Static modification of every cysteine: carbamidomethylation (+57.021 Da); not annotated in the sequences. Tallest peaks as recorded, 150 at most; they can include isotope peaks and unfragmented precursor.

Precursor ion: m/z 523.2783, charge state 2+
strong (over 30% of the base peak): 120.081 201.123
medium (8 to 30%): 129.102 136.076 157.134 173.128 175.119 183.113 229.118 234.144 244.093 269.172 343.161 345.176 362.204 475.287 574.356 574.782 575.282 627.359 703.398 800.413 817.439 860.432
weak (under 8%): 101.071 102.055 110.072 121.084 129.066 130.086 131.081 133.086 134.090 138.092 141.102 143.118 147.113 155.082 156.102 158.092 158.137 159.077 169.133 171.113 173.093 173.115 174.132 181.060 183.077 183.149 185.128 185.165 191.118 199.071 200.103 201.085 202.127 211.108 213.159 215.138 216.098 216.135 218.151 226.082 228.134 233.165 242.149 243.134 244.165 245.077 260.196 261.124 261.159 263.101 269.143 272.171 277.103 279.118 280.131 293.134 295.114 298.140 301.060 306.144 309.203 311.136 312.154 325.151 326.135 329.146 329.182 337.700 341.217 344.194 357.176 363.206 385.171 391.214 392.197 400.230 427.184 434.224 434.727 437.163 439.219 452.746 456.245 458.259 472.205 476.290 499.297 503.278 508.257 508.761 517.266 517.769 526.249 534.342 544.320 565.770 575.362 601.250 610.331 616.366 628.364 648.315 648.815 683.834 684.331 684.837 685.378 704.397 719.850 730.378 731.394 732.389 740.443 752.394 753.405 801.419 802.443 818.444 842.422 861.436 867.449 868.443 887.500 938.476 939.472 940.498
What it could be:
- DLNEVLQSK [near certain, 99%]
Chemical formula: C44H76N12O17
Monoisotopic mass: 1044.5451 Da
Precursor error: -3.0 ppm
Intensity explained: 46%
Cleavages seen: 7 of 8
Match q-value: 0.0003
Source protein: Midasin (Mdn1, A2ANY6)
Residues: 480-488
Peak annotations:
m/z 101.071: imm(Q)
m/z 102.055: imm(E)
m/z 129.102: y1-H2O
m/z 130.086: y1-NH3
m/z 147.113: y1
m/z 185.165: internal VL-CO
m/z 201.123: a2
m/z 202.127: a2 iso1
m/z 211.108: b2-H2O
m/z 213.159: internal VL
m/z 216.098: internal QS
m/z 216.135: y2-H2O
m/z 226.082: internal NE-H2O
m/z 228.134: internal LN
m/z 229.118: b2
m/z 234.144: y2
m/z 242.149: internal LQ
m/z 244.093: internal NE
m/z 325.151: b3-H2O
m/z 326.135: b3-NH3
m/z 329.182: internal LQS
m/z 341.217: internal VLQ
m/z 343.161: b3
m/z 344.194: y3-H2O
m/z 345.176: y3-NH3
m/z 357.176: internal LNE
m/z 362.204: y3
m/z 363.206: y3 iso1
m/z 456.245: internal LNEV
m/z 458.259: y4-NH3
m/z 472.205: b4
m/z 475.287: y4
m/z 476.290: y4 iso1
m/z 574.356: y5
m/z 575.362: y5 iso1
m/z 703.398: y6
m/z 704.397: y6 iso1
m/z 800.413: y7-NH3
m/z 801.419: y7-NH3 iso1
m/z 817.439: y7
m/z 818.444: y7 iso1

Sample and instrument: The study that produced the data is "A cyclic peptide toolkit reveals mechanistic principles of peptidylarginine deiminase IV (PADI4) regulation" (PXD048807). The specimen is from Mus musculus. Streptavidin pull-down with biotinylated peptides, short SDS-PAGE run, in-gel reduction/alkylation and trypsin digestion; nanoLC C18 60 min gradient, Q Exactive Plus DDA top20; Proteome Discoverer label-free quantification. The sample: strain: E14 mouse embryonic stem cells; material: cell lysate; genotype: stable expression of human PADI4; extract: cyclic peptide pull-down. Proteins were digested with trypsin. Fragmented using HCD.